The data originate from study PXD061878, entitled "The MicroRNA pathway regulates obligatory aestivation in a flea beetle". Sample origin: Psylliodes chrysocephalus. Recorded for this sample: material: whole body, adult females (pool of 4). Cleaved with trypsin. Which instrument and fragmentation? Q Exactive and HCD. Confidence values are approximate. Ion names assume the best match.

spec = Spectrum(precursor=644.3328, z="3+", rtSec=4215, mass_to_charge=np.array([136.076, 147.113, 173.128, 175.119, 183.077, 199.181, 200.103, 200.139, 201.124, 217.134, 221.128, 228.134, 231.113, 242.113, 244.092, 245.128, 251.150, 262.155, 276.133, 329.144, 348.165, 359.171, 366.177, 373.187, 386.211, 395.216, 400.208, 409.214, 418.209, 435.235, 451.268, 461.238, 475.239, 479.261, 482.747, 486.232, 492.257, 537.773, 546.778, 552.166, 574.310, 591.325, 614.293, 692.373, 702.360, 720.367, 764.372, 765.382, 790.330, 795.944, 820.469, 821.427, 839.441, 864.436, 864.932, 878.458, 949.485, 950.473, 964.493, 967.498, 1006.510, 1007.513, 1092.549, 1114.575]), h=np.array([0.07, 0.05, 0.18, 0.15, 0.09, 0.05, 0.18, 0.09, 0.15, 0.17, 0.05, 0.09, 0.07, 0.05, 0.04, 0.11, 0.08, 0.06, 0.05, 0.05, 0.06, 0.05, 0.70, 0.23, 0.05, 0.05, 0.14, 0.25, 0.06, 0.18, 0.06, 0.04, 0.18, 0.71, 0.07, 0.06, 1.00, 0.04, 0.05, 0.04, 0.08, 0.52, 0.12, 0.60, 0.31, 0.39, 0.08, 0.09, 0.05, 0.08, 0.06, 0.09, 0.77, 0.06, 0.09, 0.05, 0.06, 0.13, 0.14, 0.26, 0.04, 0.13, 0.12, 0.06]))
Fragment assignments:
| m/z | ion |
|---|---|
| 136.08 | immonium Y |
| 175.12 | y1 |
| 201.12 | a2 |
| 217.13 | internal PF-CO |
| 242.11 | internal PGS |
| 245.13 | internal PF |
| 251.15 | internal IH |
| 276.13 | internal FQ |
| 348.17 | b3-H2O |
| 366.18 | b3 |
| 373.19 | internal PFQ |
| 400.21 | b8-H2O++ |
| 409.21 | b8++ |
| 418.21 | y3-NH3 |
| 435.24 | y3 |
| 451.27 | a4 |
| 479.26 | b4 |
| 482.75 | b9++ |
| 486.23 | internal PGSPF |
| 492.26 | y4 |
| 537.77 | b10-H2O++ |
| 546.78 | b10++ |
| 591.33 | y5 |
| 614.29 | internal PGSPFQ |
| 692.37 | y6 |
| 702.36 | b7-H2O |
| 720.37 | b7 |
| 821.43 | y7-H2O |
| 839.44 | y7 |
| 949.49 | y8-H2O |
| 950.47 | y8-NH3 |
| 964.49 | b9 |
| 967.50 | y8 |
| 1092.55 | b10 |
| 1114.58 | y9 |
Best match: DIHIPGSPFQFTVGPYR
Assignment confidence: 0.99
Modifications: none | Formula: C91H131N23O24 | Protein match: Filamin (PSYICH_LOCUS4462, A0A9P0GBA2) | Protein positions: 492-508 | Taxon: Psylliodes chrysocephalus | Stretches of unproven order: D1-H3, P5-S7, P15-Y16